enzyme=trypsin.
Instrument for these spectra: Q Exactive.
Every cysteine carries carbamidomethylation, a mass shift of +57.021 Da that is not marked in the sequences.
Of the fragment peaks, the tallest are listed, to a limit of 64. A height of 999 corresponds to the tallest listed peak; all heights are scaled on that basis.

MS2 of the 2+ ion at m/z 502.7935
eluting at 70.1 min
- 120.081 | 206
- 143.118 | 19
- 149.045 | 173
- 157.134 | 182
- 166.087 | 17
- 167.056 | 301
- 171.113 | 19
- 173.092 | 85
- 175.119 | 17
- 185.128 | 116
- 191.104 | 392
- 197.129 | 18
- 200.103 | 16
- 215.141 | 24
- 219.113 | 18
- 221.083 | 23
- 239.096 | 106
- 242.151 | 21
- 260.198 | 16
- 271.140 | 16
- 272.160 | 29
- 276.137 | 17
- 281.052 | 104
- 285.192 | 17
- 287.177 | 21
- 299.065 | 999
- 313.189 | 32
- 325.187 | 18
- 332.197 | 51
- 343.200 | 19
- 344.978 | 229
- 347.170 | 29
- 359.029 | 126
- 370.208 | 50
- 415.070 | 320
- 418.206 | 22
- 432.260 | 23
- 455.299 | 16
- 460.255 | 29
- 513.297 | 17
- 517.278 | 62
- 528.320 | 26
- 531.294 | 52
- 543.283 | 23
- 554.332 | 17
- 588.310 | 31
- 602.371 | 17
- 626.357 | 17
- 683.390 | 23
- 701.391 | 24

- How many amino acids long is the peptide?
  Residue count: 11.

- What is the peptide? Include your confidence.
  ALFAGALGITA (confidence 99%)

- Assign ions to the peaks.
  120.081 (imm(F)), 157.134 (a2), 173.092 (y2-H2O), 185.128 (b2), 191.104 (y2), 200.103 (internal-AGA), 242.151 (internal-GAL), 272.160 (internal-GIT), 276.137 (internal-FAG), 313.189 (internal-AGAL), 332.197 (b3), 343.200 (y4-H2O), 347.170 (internal-FAGA), 432.260 (a5), 460.255 (b5), 531.294 (b6), 626.357 (b7-H2O), 683.390 (b8-H2O), 701.391 (b8)

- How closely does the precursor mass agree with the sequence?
  Theoretical m/z = 502.7924, thus error = +2.2 ppm.

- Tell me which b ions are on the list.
  b2, b3, b5, b6 and b8.

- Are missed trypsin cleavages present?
  No missed sites.